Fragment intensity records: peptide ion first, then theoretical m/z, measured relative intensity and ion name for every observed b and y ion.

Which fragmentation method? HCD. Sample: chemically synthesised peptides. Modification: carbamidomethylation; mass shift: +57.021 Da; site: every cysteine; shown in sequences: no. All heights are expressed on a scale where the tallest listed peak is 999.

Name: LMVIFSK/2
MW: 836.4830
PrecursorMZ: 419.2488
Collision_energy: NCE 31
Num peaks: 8
147.113 210 y1+
234.145 689 y2+
245.132 300 b2+
344.200 190 b3+
381.213 999 y3+
494.297 400 y4+
593.366 759 y5+
724.406 370 y6+

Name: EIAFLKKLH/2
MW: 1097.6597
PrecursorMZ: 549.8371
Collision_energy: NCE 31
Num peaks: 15
156.077 999 y1+
243.134 120 b2+
269.161 70 y2+
314.171 70 b3+
393.255 70 y6++
397.256 70 y3+
428.774 210 y7++
461.239 30 b4+
485.316 60 y8++
525.351 110 y4+
574.324 20 b5+
785.503 60 y6+
830.513 10 b7+
856.540 130 y7+
943.598 40 b8+

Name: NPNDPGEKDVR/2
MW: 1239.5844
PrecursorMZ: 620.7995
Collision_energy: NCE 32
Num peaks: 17
175.119 120 y1+
212.103 160 b2+
274.187 979 y2+
326.146 20 b3+
389.214 60 y3+
400.717 280 y7++
441.173 200 b4+
458.230 30 y8++
515.252 80 y9++
517.309 60 y4+
563.778 410 y10++
646.352 20 y5+
703.373 60 y6+
800.426 999 y7+
915.453 150 y8+
967.412 130 b9+
1029.496 120 y9+